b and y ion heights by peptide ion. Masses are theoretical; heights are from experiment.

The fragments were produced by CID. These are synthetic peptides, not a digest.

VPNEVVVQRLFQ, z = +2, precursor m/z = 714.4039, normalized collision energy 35
294.145/0.250 = y2
311.171/0.030 = b3
395.732/0.010 = y6^2+
407.229/0.040 = y3
440.214/0.380 = b4
494.801/0.020 = y8^2+
511.293/0.250 = b9^2+
539.282/0.390 = b5
559.322/0.050 = y9^2+
563.330/0.380 = y4
567.835/0.210 = b10^2+
616.343/0.030 = y10^2+
638.351/0.380 = b6
641.369/0.780 = b11^2+
664.870/0.800 = y11^2+
691.389/0.560 = y5
737.419/0.140 = b7
790.457/0.760 = y6
865.478/0.150 = b8
889.525/1.000 = y7
988.594/0.380 = y8
1021.579/0.160 = b9
1117.636/0.110 = y9
1134.663/0.570 = b10
1231.679/0.130 = y10
1281.731/0.410 = b11
1328.732/0.020 = y11

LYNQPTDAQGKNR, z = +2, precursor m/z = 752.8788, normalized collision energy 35
277.155/0.040 = b2
289.162/0.030 = y2
391.198/0.040 = b3
474.278/0.090 = y4
493.754/0.080 = y9^2+
519.256/0.120 = b4
557.784/0.020 = y10^2+
602.337/0.040 = y5
614.805/0.300 = y11^2+
616.309/0.030 = b5
665.823/0.010 = b12^2+
673.374/0.350 = y6
696.337/0.110 = y12^2+
717.357/0.030 = b6
788.401/0.050 = y7
832.384/0.090 = b7
889.449/0.050 = y8
903.421/0.020 = b8
986.501/1.000 = y9
1031.479/0.030 = b9
1114.560/0.040 = y10
1216.596/0.020 = b11
1228.603/0.030 = y11
1330.639/0.010 = b12

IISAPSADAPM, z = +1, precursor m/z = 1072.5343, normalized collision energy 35
482.297/0.032 = b5
569.329/0.021 = b6
640.366/0.074 = b7
688.297/1.000 = y7
755.393/0.284 = b8
759.334/0.295 = y8
826.430/0.947 = b9
846.366/0.242 = y9
923.483/0.063 = b10

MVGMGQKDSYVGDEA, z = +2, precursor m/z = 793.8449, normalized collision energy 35
231.116/0.020 = b2
288.138/0.060 = b3
334.124/0.060 = y3
391.146/0.080 = y4
419.178/0.040 = b4
424.194/0.060 = b8^2+
467.710/0.020 = b9^2+
476.200/0.060 = b5
490.214/0.170 = y5
492.219/0.020 = y9^2+
584.759/0.070 = y11^2+
598.776/0.090 = b11^2+
604.258/0.100 = b6
627.286/0.050 = b12^2+
653.278/0.140 = y6
678.790/0.350 = y13^2+
684.800/0.600 = b13^2+
728.325/0.450 = y14^2+
732.353/0.150 = b7
740.310/0.330 = y7
749.321/1.000 = b14^2+
847.380/0.100 = b8
855.337/0.040 = y8
934.412/0.130 = b9
983.432/0.080 = y9
1097.475/0.400 = b10
1111.490/0.050 = y10
1168.512/0.190 = y11
1196.544/0.610 = b11
1253.565/0.080 = b12
1299.552/0.030 = y12
1356.574/0.070 = y13
1368.592/0.090 = b13
1455.642/0.010 = y14

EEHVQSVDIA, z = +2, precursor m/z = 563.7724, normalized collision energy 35
203.139/0.040 = y2
318.166/0.060 = y3
396.151/0.030 = b3
417.234/0.010 = y4
462.707/0.130 = b8^2+
495.220/0.050 = b4
499.251/0.020 = y9^2+
504.266/0.040 = y5
519.249/1.000 = b9^2+
623.278/0.070 = b5
632.325/0.020 = y6
710.310/0.010 = b6
809.379/0.160 = b7
924.406/0.350 = b8
1037.490/0.030 = b9

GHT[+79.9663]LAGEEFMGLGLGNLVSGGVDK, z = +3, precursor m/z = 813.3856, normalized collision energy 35
245.096/0.040 = b4^2+
262.140/0.110 = y2
280.615/0.020 = b5^2+
281.645/0.010 = y6^2+
309.126/0.010 = b6^2+
331.179/0.030 = y7^2+
361.208/0.050 = y3
373.647/0.030 = b7^2+
376.102/0.020 = b3
387.721/0.030 = y8^2+
418.230/0.060 = y4
438.168/0.040 = b8^2+
444.743/0.050 = y9^2+
473.254/0.040 = y10^2+
475.251/0.360 = y5
489.186/0.090 = b4
511.703/0.060 = b9^2+
529.796/0.050 = y11^2+
558.306/0.110 = y12^2+
560.223/0.120 = b5
562.283/0.890 = y6
577.223/0.160 = b10^2+
605.734/0.150 = b11^2+
614.848/0.150 = y13^2+
617.244/0.090 = b6
643.359/0.220 = y14^2+
661.352/0.600 = y7
662.276/0.370 = b12^2+
690.786/0.110 = b13^2+
708.879/0.170 = y15^2+
746.287/0.170 = b7
747.328/0.690 = b14^2+
774.436/0.310 = y8
775.839/0.540 = b15^2+
782.414/0.250 = y16^2+
832.861/0.150 = b16^2+
846.935/0.090 = y17^2+
875.329/0.210 = b8
888.479/0.390 = y9
889.403/0.780 = b17^2+
911.456/0.090 = y18^2+
938.937/0.730 = b18^2+
939.967/0.320 = y19^2+
945.500/1.000 = y10
975.485/0.120 = y20^2+
982.453/0.340 = b19^2+
1010.964/0.050 = b20^2+
1022.398/0.070 = b9
1039.474/0.140 = b21^2+
1058.584/0.220 = y11
1089.008/0.380 = b22^2+
1115.605/0.390 = y12
1122.535/0.040 = y22^2+
1146.522/0.190 = b23^2+
1153.438/0.140 = b10
1191.064/0.010 = y23^2+
1210.460/0.060 = b11
1228.690/0.050 = y13
1285.711/0.080 = y14
1323.544/0.080 = b12
1380.565/0.040 = b13
1416.752/0.030 = y15
1493.649/0.020 = b14
1550.671/0.020 = b15

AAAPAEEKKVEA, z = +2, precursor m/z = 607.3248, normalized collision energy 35
214.119/0.030 = b3
219.098/0.020 = y2
311.171/0.020 = b4
446.261/0.020 = y4
452.243/0.010 = y8^2+
498.280/0.050 = b10^2+
500.769/1.000 = y9^2+
536.288/0.210 = y10^2+
562.801/0.130 = b11^2+
571.806/0.150 = y11^2+
574.356/0.040 = y5
640.294/0.030 = b7
703.398/0.040 = y6
768.389/0.020 = b8
832.441/0.040 = y7
896.484/0.050 = b9
903.478/0.010 = y8
995.552/0.070 = b10
1000.531/0.110 = y9
1071.568/0.010 = y10

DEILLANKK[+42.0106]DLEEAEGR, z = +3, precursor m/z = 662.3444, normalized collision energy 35
216.614/0.050 = y4^2+
232.140/0.160 = y2
245.077/0.180 = b2
345.656/0.060 = y6^2+
358.161/0.390 = b3
361.183/0.280 = y3
402.198/0.100 = y7^2+
432.220/0.550 = y4
449.256/0.020 = b8^2+
459.712/0.040 = y8^2+
471.245/0.330 = b4
534.308/0.120 = b9^2+
544.765/0.060 = y9^2+
561.263/1.000 = y5
584.329/0.440 = b5
591.822/0.540 = b10^2+
608.812/0.100 = y10^2+
648.364/0.820 = b11^2+
655.366/0.110 = b6
690.305/0.870 = y6
701.352/0.710 = y12^2+
712.885/0.820 = b12^2+
757.894/0.930 = y13^2+
769.409/0.100 = b7
777.406/0.650 = b13^2+
803.389/0.230 = y7
812.925/0.390 = b14^2+
814.436/0.950 = y14^2+
870.978/0.460 = y15^2+
877.446/0.260 = b15^2+
897.504/0.060 = b8
905.957/0.090 = b16^2+
918.416/0.200 = y8
935.499/0.010 = y16^2+
1067.609/0.120 = b9
1088.522/0.040 = y9
1182.636/0.160 = b10
1295.721/0.060 = b11
1424.763/0.020 = b12